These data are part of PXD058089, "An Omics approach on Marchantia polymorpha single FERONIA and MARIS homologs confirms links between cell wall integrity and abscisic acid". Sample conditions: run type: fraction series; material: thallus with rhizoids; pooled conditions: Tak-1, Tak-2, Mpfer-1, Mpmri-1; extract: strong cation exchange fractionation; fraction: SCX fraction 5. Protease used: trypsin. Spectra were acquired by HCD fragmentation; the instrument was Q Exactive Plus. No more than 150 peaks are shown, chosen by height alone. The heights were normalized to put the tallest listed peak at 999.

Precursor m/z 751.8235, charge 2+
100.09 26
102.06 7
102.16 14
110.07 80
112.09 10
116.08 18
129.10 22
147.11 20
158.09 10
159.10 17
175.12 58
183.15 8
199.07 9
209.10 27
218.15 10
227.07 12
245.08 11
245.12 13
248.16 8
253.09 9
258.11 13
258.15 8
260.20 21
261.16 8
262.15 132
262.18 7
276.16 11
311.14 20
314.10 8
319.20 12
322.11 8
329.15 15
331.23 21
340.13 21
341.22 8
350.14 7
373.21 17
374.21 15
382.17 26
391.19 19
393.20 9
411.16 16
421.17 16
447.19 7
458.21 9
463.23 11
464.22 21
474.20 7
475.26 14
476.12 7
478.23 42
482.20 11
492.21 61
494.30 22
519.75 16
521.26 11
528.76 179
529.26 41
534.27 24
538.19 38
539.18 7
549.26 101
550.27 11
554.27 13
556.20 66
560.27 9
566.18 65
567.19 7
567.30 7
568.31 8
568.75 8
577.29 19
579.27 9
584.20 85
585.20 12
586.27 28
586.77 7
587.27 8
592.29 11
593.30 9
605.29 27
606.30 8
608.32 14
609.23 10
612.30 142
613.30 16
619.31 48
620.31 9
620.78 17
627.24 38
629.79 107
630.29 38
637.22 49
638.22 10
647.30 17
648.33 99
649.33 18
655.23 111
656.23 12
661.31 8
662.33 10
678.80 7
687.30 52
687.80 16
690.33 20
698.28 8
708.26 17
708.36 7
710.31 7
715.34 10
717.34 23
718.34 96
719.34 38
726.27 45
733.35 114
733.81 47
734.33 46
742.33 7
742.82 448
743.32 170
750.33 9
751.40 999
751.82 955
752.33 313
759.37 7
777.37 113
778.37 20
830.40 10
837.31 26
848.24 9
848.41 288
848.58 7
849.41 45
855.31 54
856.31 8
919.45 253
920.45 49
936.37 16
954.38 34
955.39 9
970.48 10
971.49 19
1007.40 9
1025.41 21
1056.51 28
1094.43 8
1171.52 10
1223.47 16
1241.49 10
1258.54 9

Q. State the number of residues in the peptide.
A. 14 residues.

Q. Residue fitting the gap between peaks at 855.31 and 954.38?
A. The gap equals 99.07 and corresponds to valine (V), which has a residue mass of 99.07.

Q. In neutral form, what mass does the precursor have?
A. 1501.632 Da, where the mass equals 2 times (m/z − 1.00728).

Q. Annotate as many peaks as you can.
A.
175.12: y1 +R
262.15: y2 +S
478.23: y4 +SE
549.26: y5 +A
648.33: y6 +V
777.37: y7 +E
848.41: y8 +A
919.45: y9 +A
1056.51: y10 +H
528.76: y10++
586.27: y11++ +D
629.79: y12++ +S
687.30: y13++ +D
245.08: b2 +ED
584.20: b5 +SDH
655.23: b6 +A
726.27: b7 +A
855.31: b8 +E
954.38: b9 +V
1025.41: b10 +A
1241.49: b12 +SE
158.09: y1-NH3
245.12: y2-NH3
830.40: y8-H2O
519.75: y10-H2O++
620.78: y12-H2O++
227.07: b2-H2O
314.10: b3-H2O
566.18: b5-H2O
637.22: b6-H2O
708.26: b7-H2O
837.31: b8-H2O
936.37: b9-H2O
1007.40: b10-H2O
1094.43: b11-H2O
102.06: a1
556.20: a5
627.24: a6
698.28: a7
742.82: p-H2O++
751.82: p++
209.10: internal HA
253.09: internal DH
258.15: internal VAS
322.11: internal SDH-H2O
340.13: internal SDH
411.16: internal SDHA
110.07: immonium H
112.09: immonium R-NH3
529.26: y10++ 13C
550.27: y5 13C
567.19: b5-H2O 13C
585.20: b5 13C
586.77: y11++ 13C
587.27: y11++ 13C2
630.29: y12++ 13C
638.22: b6-H2O 13C
649.33: y6 13C
656.23: b6 13C
687.80: y13++ 13C
743.32: p-H2O++ 13C
752.33: p++ 13C
778.37: y7 13C
849.41: y8 13C
856.31: b8 13C
920.45: y9 13C

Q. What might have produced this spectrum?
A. EDSDHAAEVASESR
Confidence in the match: 99%

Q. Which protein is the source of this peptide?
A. Mitochondrial proton/calcium exchanger protein (AXG93_669s1370, A0A176WA78), residues 761 to 774; number of other genes with the same peptide: 1.

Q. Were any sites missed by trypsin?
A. There are none.

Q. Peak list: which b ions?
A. b2, b5, b6, b7, b8, b9, b10 and b12.

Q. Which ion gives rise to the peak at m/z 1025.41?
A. It is b10 at m/z 1025.41: the first 10 residues (EDSDHAAEVA), charge 1+.